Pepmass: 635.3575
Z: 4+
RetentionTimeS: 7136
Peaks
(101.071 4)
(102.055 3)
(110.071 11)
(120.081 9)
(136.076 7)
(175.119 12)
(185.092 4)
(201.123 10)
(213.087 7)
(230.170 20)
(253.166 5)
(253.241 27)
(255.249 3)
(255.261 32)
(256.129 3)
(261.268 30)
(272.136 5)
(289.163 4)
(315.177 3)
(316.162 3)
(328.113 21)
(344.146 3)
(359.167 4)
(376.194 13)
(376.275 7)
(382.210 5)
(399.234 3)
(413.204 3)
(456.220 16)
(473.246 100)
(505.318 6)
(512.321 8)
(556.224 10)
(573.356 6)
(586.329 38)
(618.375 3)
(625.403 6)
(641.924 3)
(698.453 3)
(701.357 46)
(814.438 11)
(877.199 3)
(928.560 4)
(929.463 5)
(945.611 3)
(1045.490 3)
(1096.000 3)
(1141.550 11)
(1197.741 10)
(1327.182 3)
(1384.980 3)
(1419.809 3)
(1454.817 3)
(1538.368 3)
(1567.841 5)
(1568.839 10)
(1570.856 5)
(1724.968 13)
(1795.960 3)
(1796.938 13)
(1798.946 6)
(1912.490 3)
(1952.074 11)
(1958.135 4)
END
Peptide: IREIITK[TMT6plex]NLSPDDIDIPSNR - confident
PTMs: a TMT 6/10/11-plex tag on K7
Formula: C107[13C]4H189N30[15N]O36
Calculated mass: 2537.4016 Da
Error: -0.3 ppm
Matched intensity: 62%
Taxon: Mytilus galloprovincialis
Neutral mass: 2537.401 Da
Assigned peaks: Imm-E = 102.06 | y1 = 175.12 | SP internal = 185.09 | LS internal = 201.12 | PD internal = 213.09 | cleaved tag = 230.17 | b2-NH3 = 253.17 | y2-NH3 = 272.14 | y2 = 289.16 | PDD internal = 328.11 | DDI internal = 344.15 | y3-NH3 = 359.17 | y3 = 376.19 | b3-NH3 = 382.21 | b3 = 399.23 | LSPD internal = 413.20 | y4-NH3 = 456.22 | y4 = 473.25 | b4 = 512.32 | PDDID internal = 556.22 | TK[TMT6plex]N internal = 573.36 | y5 = 586.33 | b5 = 625.40 | y6 = 701.36 | y7 = 814.44 | y8 = 929.46 | y10 = 1141.55 | b8 = 1197.74 | b13 = 1724.97

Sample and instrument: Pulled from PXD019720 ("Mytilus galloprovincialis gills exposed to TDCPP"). Sample origin: Mytilus galloprovincialis. The peptides come from proteins digested with trypsin. For these measurements the instrument was LTQ Orbitrap Elite.